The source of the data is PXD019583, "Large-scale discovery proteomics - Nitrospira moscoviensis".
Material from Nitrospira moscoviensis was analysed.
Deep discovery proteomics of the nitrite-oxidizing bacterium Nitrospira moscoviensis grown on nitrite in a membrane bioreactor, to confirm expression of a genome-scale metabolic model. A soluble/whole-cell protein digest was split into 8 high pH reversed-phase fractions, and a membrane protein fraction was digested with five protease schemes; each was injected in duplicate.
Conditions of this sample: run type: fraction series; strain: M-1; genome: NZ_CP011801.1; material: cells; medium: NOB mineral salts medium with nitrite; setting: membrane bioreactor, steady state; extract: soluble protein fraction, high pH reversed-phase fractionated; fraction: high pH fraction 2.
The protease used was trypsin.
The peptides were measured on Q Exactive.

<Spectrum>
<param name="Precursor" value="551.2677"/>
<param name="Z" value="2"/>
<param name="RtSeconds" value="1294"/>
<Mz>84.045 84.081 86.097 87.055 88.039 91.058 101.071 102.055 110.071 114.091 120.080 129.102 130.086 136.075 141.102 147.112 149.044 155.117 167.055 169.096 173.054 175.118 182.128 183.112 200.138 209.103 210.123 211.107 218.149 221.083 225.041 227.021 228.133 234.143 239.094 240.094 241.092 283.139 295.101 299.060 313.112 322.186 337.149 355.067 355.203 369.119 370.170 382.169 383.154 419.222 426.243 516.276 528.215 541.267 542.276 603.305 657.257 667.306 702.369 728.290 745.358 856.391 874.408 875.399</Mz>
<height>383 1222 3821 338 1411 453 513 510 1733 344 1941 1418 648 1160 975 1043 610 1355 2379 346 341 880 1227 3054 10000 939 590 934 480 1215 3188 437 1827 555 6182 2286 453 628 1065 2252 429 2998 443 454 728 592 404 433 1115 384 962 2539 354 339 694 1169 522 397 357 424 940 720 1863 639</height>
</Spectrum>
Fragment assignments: a2 200.138, L/I immonium 86.097, F immonium 120.080, y8 874.408, b2 228.133, H immonium 110.071, y1-H2O 129.102, D immonium 88.039, K-NH3 immonium 84.081, y1 147.112, y4 426.243, y7 745.358, b2-NH3 211.107, y3 355.203, y8-H2O 856.391, y1-NH3 130.086, b2-H2O 210.123, E immonium 102.055, y2 218.149, E-H2O immonium 84.045, y5 541.267, a1 87.055
Proposed peptide: NIEGFDAHAK
Match confidence: 99%
Modified residues: none | Error: -3.8 ppm | Share of listed intensity explained: 42% | Bonds covered: 7 of 9 | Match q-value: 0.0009 | Precursor neutral mass: 1100.521 Da | Stretches of unproven order: N1-I2, G4-F5